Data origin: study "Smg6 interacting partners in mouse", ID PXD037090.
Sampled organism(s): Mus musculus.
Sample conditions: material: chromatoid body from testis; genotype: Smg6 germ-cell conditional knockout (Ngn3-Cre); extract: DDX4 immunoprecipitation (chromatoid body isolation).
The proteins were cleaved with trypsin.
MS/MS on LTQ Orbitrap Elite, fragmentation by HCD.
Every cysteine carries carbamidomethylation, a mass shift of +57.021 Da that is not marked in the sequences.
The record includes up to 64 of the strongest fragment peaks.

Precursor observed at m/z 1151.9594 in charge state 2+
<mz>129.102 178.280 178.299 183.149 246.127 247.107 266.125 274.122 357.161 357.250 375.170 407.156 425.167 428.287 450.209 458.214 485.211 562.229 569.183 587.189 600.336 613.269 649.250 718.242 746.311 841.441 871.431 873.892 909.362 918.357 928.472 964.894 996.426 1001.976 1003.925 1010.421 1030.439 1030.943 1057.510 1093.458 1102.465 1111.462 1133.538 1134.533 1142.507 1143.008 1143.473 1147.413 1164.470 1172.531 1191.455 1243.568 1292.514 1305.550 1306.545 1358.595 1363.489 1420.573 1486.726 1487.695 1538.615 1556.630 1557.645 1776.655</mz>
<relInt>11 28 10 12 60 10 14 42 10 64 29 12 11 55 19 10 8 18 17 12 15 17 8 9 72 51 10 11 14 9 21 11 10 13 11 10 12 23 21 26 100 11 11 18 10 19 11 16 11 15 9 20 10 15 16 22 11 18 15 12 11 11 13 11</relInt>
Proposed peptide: CLTTNEYDGHTTYPSHQYD picked at isotope +1
Chance of being right: 90%
Also possible: n/a
Modified residues: only the fixed ones | Elemental formula: C98H136N26O37S | Calculated mass: 2300.9280 Da | Share of listed intensity explained: 37% | Protein: Flavin reductase (NADPH) (Blvrb, Q923D2) | Location: 188-206 | Taxon: Mus musculus
Fragment ions: y3 (425.167), y4 (562.229), y5 (649.250), y6 (746.311), y7 (909.362), y8 (1010.421), y9 (1111.462), y11 (1305.550), y12 (1420.573), b2 (274.122), b3 (375.170), b11 (1292.514), b13 (1556.630), y3-H2O (407.156), y9-H2O (1093.458), b3-H2O (357.161), b13-H2O (1538.615), a2 (246.127), internal PSHQ (450.209), internal YPSH (485.211), internal PSHQY (613.269), y11 M+1 (1306.545), b13 M+1 (1557.645)